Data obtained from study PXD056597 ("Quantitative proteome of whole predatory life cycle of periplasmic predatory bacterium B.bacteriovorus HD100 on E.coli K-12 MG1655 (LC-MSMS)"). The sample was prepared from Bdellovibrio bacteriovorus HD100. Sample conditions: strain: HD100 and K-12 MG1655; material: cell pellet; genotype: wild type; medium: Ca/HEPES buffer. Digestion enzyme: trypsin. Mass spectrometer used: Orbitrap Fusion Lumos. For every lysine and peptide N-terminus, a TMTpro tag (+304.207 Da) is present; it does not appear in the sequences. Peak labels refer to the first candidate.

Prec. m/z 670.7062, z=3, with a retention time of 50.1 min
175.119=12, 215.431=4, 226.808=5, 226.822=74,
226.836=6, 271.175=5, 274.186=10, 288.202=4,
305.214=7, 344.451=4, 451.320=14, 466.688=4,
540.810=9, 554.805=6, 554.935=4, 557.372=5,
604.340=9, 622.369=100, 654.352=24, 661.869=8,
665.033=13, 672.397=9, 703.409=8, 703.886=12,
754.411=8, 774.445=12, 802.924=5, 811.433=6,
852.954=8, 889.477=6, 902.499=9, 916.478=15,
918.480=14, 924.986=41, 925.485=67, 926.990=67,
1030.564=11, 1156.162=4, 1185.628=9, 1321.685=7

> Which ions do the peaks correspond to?
y1 175.119 | y2 288.202 | y5 604.340 | y6 703.409 | y7 774.445 | y8 902.499 | y9 1030.564 | y11 1321.685 | b6++ 554.805 | b8++ 654.352 | b9++ 703.886 | b10++ 754.411 | b11++ 811.433 | y2-NH3 271.175 | b2-NH3 557.372 | b3-NH3 672.397 | b11-NH3++ 802.924 | b12-H2O++ 852.954 | p-NH3+++ 665.033 | intact tag 305.214

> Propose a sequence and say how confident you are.
LRDYQQQAVTNTIR, 99%

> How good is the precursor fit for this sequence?
Error -0.5 ppm vs. calculated m/z 670.7066.